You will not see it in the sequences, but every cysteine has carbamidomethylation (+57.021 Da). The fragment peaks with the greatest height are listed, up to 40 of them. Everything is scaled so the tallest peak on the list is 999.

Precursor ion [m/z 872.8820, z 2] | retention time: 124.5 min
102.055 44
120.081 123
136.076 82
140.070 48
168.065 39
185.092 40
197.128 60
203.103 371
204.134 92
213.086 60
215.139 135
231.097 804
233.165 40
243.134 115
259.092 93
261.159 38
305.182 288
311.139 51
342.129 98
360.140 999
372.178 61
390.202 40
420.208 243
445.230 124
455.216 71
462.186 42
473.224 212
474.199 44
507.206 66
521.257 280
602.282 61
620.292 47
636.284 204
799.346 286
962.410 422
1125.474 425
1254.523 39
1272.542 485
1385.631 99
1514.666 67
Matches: {"TEEIFYYYDTN[Deamidated]TGK": 0.99}
Theoretical neutral mass: 1743.7516 Da; Mass error: -1.2 ppm; Bond coverage: 11 of 13; Protein match: Olfactomedin-4 (OLFM4, Q6UX06); Protein positions: 450-463; Neutral mass: 1743.749 Da
Explained peaks: b3 = 360.140 | b2 = 231.097 | y10 = 1272.542 | y9 = 1125.474 | y8 = 962.410 | a2 = 203.103 | y3 = 305.182 | y7 = 799.346 | y5 = 521.257 | y4 = 420.208 | b4 = 473.224 | y6 = 636.284 | int. EI-CO = 215.139 | a4 = 445.230 | imm(F) = 120.081 | int. EI = 243.134 | y11 = 1385.631 | b3-H2O = 342.129 | int. EE = 259.092 | y2 = 204.134 | imm(Y) = 136.076 | b4-H2O = 455.216 | y12 = 1514.666 | int. EEI = 372.178 | b5-H2O = 602.282 | b2-H2O = 213.086 | int. FY = 311.139 | b5 = 620.292 | imm(E) = 102.055 | int. FYY = 474.199 | int. EIF = 390.202 | int. IF-CO = 233.165 | y10-H2O = 1254.523 | int. IF = 261.159

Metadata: Species of origin: Homo sapiens. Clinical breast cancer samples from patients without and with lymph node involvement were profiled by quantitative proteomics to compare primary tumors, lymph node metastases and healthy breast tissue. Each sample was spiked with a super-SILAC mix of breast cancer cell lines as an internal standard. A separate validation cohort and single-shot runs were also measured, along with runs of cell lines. Protease used: trypsin. The fragments were produced by HCD.